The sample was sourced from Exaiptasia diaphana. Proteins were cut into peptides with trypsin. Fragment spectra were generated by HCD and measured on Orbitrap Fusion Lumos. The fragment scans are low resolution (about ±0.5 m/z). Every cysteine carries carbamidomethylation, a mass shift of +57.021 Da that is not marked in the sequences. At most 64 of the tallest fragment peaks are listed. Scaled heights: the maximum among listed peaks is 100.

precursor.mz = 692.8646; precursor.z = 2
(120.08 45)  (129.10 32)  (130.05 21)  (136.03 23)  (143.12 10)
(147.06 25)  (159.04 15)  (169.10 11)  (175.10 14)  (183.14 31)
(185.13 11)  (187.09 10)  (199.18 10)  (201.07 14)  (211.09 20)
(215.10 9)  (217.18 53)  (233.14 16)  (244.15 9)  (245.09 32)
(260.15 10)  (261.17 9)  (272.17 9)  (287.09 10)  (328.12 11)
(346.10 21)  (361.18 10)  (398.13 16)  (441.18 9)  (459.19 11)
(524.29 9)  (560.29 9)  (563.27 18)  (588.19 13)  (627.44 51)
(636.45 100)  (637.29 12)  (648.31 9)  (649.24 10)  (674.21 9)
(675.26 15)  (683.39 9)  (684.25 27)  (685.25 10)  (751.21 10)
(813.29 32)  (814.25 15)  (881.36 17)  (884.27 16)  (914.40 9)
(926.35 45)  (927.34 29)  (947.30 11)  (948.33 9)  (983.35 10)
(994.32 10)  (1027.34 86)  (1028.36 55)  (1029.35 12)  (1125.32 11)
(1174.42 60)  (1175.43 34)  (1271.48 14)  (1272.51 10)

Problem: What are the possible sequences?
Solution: IPFTLECYTIK (confidence 0.99)

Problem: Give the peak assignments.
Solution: 120.08 F immonium; 129.10 y(1)-H2O; 136.03 Y immonium; 147.06 y(1); 183.14 a(2); 211.09 b(2); 260.15 y(2); 361.18 y(3); 441.18 b(4)-H2O; 459.19 b(4); 524.29 y(4); 627.44 y(10)-H2O^2+; 636.45 y(10)^2+; 683.39 b(6)-H2O; 684.25 y(5); 685.25 y(5) isotope; 813.29 y(6); 814.25 y(6) isotope; 926.35 y(7); 927.34 y(7) isotope; 1027.34 y(8); 1028.36 y(8) isotope; 1125.32 b(9); 1174.42 y(9); 1175.43 y(9) isotope; 1271.48 y(10); 1272.51 y(10) isotope

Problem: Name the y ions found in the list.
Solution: y1, y2, y3, y4, y5, y6, y7, y8, y9 and y10.

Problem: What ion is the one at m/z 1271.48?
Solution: Ion: y(10). m/z: 1271.48. Corresponds to the last 10 residues (PFTLECYTIK), charge 1+.